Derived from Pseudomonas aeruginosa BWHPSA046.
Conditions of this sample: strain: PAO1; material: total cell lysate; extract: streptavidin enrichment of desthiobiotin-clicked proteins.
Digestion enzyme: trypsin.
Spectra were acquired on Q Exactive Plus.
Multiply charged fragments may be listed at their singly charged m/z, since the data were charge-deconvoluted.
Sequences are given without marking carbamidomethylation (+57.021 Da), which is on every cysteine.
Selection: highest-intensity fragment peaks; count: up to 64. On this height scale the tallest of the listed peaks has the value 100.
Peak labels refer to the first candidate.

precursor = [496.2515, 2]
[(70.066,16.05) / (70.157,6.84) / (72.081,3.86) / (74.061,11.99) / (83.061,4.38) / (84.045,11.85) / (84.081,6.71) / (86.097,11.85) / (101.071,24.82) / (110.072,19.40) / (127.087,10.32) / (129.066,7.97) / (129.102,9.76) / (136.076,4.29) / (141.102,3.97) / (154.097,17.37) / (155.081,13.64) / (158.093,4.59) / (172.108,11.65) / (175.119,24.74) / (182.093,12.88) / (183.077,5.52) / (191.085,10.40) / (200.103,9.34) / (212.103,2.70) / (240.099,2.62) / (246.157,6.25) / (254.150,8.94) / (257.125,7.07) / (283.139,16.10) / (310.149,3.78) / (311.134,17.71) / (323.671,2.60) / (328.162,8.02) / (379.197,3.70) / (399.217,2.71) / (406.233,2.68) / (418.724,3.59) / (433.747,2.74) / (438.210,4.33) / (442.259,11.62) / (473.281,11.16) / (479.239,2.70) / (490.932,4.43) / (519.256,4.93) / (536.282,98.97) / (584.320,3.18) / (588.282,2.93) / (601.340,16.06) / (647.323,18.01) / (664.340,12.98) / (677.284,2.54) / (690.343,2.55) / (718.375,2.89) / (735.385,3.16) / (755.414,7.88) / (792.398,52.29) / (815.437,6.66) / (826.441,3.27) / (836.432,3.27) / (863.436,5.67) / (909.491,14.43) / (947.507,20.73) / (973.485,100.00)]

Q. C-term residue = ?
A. Arginine, symbol R.

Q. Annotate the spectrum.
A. {"y1 +R": 175.119, "y4 +PTY": 536.282, "y5 +Q": 664.340, "y7 +GA": 792.398, "y8 +A": 863.436, "b2 +QA": 200.103, "b3 +G": 257.125, "b4 +A": 328.162, "y1-17": 158.093, "y4-17": 519.256, "y5-18^2": 323.671, "b2-18": 182.093, "b2-17": 183.077, "b3-17": 240.099, "b4-18": 310.149, "b4-17": 311.134, "b5-18": 438.210, "a1": 101.071, "a2": 172.108, "internal AG": 129.066, "imm P": 70.066, "imm T": 74.061, "imm Q-17": 84.045, "imm Y": 136.076}

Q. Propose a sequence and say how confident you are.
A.
1) QAGAQPTYR	high, 99%

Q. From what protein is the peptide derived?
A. Glutathione hydrolase proenzyme (ggt, A0A6A9JUE1), residues 93 to 101; the same sequence is also encoded elsewhere (other genes: 3).